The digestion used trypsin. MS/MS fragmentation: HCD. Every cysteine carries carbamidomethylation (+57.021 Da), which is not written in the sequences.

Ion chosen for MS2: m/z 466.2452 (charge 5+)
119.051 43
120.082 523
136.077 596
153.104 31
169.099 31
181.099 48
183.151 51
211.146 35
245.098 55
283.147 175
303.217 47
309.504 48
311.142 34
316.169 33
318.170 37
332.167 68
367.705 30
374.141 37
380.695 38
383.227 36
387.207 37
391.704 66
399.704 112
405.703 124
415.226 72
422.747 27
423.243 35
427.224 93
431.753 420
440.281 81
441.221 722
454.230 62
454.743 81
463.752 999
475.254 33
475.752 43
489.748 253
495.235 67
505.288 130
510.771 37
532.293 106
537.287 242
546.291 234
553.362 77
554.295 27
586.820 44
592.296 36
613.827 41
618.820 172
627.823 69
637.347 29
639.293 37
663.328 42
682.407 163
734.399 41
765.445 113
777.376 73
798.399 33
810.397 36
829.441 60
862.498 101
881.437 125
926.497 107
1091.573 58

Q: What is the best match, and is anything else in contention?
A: NKDHPAFAPLYFPM[Oxidation]ELHRK (prob. 0.99)

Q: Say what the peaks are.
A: 120.082 = immonium F; 136.077 = immonium Y; 169.099 = PA internal; 183.151 = PL-CO internal; 211.146 = PL internal; 245.098 = PM[Oxidation] internal; 283.147 = YF-CO internal; 303.217 = y2; 309.504 = y7+++; 311.142 = YF internal; 316.169 = PAF internal; 332.167 = b6++; 374.141 = PM[Oxidation]E internal; 383.227 = y6-CH4SO++; 387.207 = PAFA internal; 405.703 = b7++; 415.226 = y6++; 431.753 = y7-CH4SO++; 440.281 = y3; 441.221 = b8++; 454.743 = y7-H2O++; 463.752 = y7++; 489.748 = b9++; 495.235 = b4; 505.288 = y8-CH4SO++; 537.287 = y8++; 546.291 = b10++; 553.362 = y4; 586.820 = y9-CH4SO++; 592.296 = b5; 618.820 = y9++; 627.823 = b11++; 663.328 = b6; 682.407 = y5; 765.445 = y6-CH4SO; 810.397 = b7; 829.441 = y6; 862.498 = y7-CH4SO; 881.437 = b8; 926.497 = y7; 1091.573 = b10